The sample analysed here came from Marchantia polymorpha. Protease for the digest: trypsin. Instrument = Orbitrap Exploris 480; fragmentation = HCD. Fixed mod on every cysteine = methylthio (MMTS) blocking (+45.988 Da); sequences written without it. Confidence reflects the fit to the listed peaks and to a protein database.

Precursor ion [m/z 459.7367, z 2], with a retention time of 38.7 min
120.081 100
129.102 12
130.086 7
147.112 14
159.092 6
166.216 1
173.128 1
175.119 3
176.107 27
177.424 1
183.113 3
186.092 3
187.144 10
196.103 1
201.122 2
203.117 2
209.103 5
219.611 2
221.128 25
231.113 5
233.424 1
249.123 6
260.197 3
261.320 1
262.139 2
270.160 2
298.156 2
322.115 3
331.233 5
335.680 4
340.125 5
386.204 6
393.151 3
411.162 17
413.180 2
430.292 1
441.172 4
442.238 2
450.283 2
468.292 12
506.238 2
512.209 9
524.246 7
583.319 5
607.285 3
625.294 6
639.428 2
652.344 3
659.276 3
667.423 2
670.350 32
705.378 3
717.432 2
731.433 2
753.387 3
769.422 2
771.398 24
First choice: FTSDHALK
Confidence in the match: 99%
Share of listed intensity explained: 71%; Protein match: Dihydrolipoyl dehydrogenase (AXG93_369s1030, A0A176VSI1); Peptide ends: one end was not made by the enzyme; Order not fixed by the main ion series: none
Peak identities: 147.112 is y1, 260.197 is y2, 331.233 is y3, 468.292 is y4, 583.319 is y5, 670.350 is y6, 335.680 is y6++, 771.398 is y7, 386.204 is y7++, 249.123 is b2, 659.276 is b6, 129.102 is y1-H2O, 130.086 is y1-NH3, 450.283 is y4-H2O, 652.344 is y6-H2O, 753.387 is y7-H2O, 231.113 is b2-H2O, 221.128 is a2, 209.103 is int(HA), 322.115 is int(SDH-H2O), 340.125 is int(SDH), 411.162 is int(SDHA), 441.172 is int(TSDH), 120.081 is imm. F